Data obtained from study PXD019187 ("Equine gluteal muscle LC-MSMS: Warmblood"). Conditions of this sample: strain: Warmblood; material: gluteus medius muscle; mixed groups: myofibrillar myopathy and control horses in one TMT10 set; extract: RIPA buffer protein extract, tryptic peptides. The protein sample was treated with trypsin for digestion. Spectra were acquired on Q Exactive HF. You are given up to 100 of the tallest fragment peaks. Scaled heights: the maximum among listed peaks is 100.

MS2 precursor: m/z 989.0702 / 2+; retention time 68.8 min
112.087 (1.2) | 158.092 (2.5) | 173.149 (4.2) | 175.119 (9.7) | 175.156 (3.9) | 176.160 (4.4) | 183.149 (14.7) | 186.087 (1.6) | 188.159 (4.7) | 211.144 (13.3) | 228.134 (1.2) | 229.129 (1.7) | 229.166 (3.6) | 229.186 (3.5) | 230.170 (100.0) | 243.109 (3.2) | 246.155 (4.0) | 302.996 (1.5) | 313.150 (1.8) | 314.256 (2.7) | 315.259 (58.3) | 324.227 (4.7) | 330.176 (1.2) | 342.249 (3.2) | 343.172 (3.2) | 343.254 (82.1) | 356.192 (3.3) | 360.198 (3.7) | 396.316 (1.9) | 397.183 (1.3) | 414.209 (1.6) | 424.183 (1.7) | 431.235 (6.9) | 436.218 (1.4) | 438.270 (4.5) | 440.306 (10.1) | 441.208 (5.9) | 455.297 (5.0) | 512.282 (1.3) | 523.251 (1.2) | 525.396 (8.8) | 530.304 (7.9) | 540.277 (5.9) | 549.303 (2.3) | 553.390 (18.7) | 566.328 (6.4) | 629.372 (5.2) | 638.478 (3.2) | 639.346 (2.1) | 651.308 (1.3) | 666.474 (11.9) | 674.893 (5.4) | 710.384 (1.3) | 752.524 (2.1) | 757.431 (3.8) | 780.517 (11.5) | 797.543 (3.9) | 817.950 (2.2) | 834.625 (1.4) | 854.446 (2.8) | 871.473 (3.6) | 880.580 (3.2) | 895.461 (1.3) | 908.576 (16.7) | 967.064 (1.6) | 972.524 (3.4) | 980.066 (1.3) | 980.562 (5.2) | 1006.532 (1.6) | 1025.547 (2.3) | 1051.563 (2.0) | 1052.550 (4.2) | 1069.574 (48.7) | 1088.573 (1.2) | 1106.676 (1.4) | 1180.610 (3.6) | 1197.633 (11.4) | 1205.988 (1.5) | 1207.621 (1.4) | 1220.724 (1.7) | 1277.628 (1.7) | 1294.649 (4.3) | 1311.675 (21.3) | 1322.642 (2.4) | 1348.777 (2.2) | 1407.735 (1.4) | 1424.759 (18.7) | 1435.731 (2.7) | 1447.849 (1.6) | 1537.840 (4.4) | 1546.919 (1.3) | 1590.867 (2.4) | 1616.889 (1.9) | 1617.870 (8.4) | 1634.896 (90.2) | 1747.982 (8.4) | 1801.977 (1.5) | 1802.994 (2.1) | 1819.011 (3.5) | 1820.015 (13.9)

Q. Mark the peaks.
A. 112.087 R-NH3 immonium | 158.092 y1-NH3 | 175.119 y1 | 183.149 internal-PI-CO | 186.087 internal-AN | 211.144 internal-PI | 228.134 internal-LN | 229.129 y2-NH3 | 230.170 cleaved tag | 243.109 internal-NQ | 246.155 y2 | 313.150 internal-PTN | 315.259 a1 | 324.227 internal-PIL | 343.172 y3-NH3 | 343.254 b1 | 356.192 internal-LNQ | 360.198 y3 | 414.209 y4-NH3 | 431.235 y4 | 438.270 internal-PILN | 440.306 b2 | 441.208 internal-NQPT | 525.396 a3 | 530.304 y5 | 540.277 internal-PTNQV | 553.390 b3 | 566.328 internal-PILNQ | 629.372 y6 | 638.478 a4 | 639.346 internal-PTNQVV | 666.474 b4 | 752.524 a5 | 757.431 y7 | 780.517 b5 | 817.950 y15^2+ | 854.446 y8-NH3 | 871.473 y8 | 880.580 a6 | 908.576 b6 | 972.524 y9 | 980.066 parent-H2O^2+ | 980.562 parent-NH3^2+ | 1051.563 y10-H2O | 1052.550 y10-NH3 | 1069.574 y10 | 1106.676 b8 | 1180.610 y11-NH3 | 1197.633 y11 | 1220.724 b9 | 1294.649 y12-NH3 | 1311.675 y12 | 1348.777 b10 | 1407.735 y13-NH3 | 1424.759 y13 | 1447.849 b11 | 1537.840 y14 | 1546.919 b12 | 1616.889 y15-H2O | 1617.870 y15-NH3 | 1634.896 y15

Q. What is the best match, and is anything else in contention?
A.
1. [TMT6plex]-LPILNQPTNQVVANAR, confident, 99%